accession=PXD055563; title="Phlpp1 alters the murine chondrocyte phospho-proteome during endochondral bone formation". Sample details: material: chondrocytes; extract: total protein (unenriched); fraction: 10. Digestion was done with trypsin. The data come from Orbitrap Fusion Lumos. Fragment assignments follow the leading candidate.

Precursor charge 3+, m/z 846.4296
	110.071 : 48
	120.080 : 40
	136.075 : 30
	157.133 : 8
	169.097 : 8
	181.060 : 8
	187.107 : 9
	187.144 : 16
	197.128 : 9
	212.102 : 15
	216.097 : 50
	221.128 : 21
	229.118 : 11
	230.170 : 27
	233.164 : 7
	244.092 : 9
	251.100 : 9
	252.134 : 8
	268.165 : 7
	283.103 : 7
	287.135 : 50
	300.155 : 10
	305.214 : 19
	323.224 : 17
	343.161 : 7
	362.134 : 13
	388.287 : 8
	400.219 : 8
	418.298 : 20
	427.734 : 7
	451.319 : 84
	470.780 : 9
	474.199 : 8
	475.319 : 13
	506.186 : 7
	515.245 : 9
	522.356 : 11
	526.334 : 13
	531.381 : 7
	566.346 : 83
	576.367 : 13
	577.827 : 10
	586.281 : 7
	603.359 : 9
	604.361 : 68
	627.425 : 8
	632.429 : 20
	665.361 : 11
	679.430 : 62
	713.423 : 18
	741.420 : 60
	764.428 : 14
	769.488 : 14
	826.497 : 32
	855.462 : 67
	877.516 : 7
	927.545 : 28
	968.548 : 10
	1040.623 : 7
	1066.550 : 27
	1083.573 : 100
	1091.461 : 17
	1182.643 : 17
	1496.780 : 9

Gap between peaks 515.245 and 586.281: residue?
They sit 71.036 apart, and that matches alanine (A) (residue mass 71.037).

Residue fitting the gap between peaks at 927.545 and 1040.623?
The residue matching the gap of 113.078 is leucine or isoleucine (L/I), residue mass 113.084.

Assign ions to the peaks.
120.08 is imm F, 136.08 is imm Y, 216.10 is b2, 244.09 is DGA internal, 287.14 is b3, 300.16 is ALD internal, 305.21 is cleaved tag, 400.22 is b4, 451.32 is y1, 515.25 is b5, 566.35 is y2, 586.28 is b6, 679.43 is y3, 826.50 is y4, 927.55 is y5, 1040.62 is y6, 1091.46 is b11

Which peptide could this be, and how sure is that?
#1 SQALDAFDGADYTAAITFLDK[+304.2071] | confident, 99%

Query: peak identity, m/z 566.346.
m/z 566.346 is identified as y2, representing the last 2 residues (DK), charge 1+.

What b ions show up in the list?
b2, b3, b4, b5, b6 and b11.

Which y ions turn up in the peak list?
y1, y2, y3, y4, y5 and y6.

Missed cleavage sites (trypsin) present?
Missed sites: 0.